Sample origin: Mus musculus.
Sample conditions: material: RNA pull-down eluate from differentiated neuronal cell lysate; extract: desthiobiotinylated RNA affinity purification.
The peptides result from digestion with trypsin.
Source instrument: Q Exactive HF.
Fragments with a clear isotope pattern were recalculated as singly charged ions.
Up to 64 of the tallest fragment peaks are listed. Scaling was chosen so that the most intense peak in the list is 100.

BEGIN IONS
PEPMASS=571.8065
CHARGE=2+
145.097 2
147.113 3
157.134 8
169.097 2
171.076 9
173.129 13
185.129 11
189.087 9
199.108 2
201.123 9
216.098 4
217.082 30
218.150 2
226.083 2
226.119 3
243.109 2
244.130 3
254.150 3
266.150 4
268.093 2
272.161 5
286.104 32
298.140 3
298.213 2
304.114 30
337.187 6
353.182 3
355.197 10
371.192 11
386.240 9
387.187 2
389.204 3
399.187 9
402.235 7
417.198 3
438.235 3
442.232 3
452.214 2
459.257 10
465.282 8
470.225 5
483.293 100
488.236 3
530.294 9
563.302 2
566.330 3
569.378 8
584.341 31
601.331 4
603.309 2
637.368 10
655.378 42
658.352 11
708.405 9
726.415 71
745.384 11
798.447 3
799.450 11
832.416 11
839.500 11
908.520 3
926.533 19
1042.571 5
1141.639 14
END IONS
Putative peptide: TDSLAATPPAAK
Estimated confidence: 0.99
Theoretical neutral mass: 1141.5979 Da
Precursor error: +0.5 ppm
Share of listed intensity explained: 73%
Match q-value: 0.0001
Source protein: Insulin receptor substrate 2 (Irs2, P81122)
Species: Mus musculus
Annotated peaks:
147.11 y1
218.15 y2
386.24 y4
483.29 y5
584.34 y6
655.38 y7
726.42 y8
839.50 y9
926.53 y10
217.08 b2
304.11 b3
417.20 b4
488.24 b5
201.12 y2-NH3
272.16 y3-NH3
566.33 y6-H2O
637.37 y7-H2O
708.41 y8-H2O
355.20 y8-NH3 2+
908.52 y10-H2O
286.10 b3-H2O
399.19 b4-H2O
470.23 b5-H2O
189.09 a2
389.20 a4
157.13 int. LA-CO
169.10 int. PA
185.13 int. LA
199.11 int. TP
226.12 int. AAT-H2O
244.13 int. AAT
266.15 int. PPA
337.19 int. PPAA
387.19 int. DSLA